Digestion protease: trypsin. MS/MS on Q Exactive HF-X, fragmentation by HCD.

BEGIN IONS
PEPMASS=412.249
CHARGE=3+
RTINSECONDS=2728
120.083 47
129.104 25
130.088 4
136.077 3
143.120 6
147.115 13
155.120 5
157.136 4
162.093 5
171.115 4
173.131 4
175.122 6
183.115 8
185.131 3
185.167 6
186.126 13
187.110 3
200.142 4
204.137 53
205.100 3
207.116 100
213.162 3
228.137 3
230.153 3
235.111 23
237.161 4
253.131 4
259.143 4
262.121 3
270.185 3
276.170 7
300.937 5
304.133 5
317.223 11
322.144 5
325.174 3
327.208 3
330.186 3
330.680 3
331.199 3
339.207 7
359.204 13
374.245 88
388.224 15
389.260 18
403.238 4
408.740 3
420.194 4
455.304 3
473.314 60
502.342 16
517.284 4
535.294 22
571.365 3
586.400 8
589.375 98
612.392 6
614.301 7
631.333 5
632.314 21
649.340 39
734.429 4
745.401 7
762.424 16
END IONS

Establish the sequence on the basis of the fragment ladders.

Precursor m/z = 412.249, charge = 3+, neutral mass = 1233.725 Da.

y series, read from the C-terminus, beginning at water plus a proton (19.018):
y1 147.115: +128.097 = K
y2 204.137: +57.022 = G
y3 317.223: +113.086 = L/I
y4 374.245: +57.022 = G
y5 473.314: +99.069 = V
y6 586.400: +113.086 = L/I
Remainder from the last y ion to MH+: 648.33 = a gap (residues unknown)

With a proton (1.007) as the starting point, the b ladder from the N-terminus reads:
b2 230.153: +229.146 = maybe K + T; order not shown
b3 331.199: +101.046 = T
b4 388.224: +57.025 = G
b5 535.294: +147.070 = F
b6 649.340: +114.046 = N
b7 762.424: +113.084 = L/I

What the steps support is <gap 229.146>TGFNLVGLGK; they leave the rest open. Mass does not tell L from I, so L stands for either.

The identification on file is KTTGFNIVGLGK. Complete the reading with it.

The gap of 229.146 is KT, calculated 229.143.
The whole peptide comes to 1233.708 Da, against 1233.725 measured.

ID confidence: 99%
Annotation: 147.12 is y1, 204.14 is y2, 317.22 is y3, 374.25 is y4, 473.31 is y5, 237.16 is y5++, 586.40 is y6, 230.15 is b2, 331.20 is b3, 388.22 is b4, 535.29 is b5, 649.34 is b6, 325.17 is b6++, 762.42 is b7, 129.10 is y1-H2O, 130.09 is y1-NH3, 186.13 is y2-H2O, 187.11 is y2-NH3, 517.28 is b5-H2O, 259.14 is b5-H2O++, 631.33 is b6-H2O, 632.31 is b6-NH3, 745.40 is b7-NH3, 734.43 is a7, 143.12 is int GL-CO, 171.12 is int GL, 185.17 is int IV-CO, 200.14 is int NI-CO, 205.10 is int GF, 213.16 is int IV, 228.14 is int NI, 262.12 is int FN, 270.19 is int IVG, 327.21 is int NIV, 420.19 is int TGFN, 120.08 is imm. F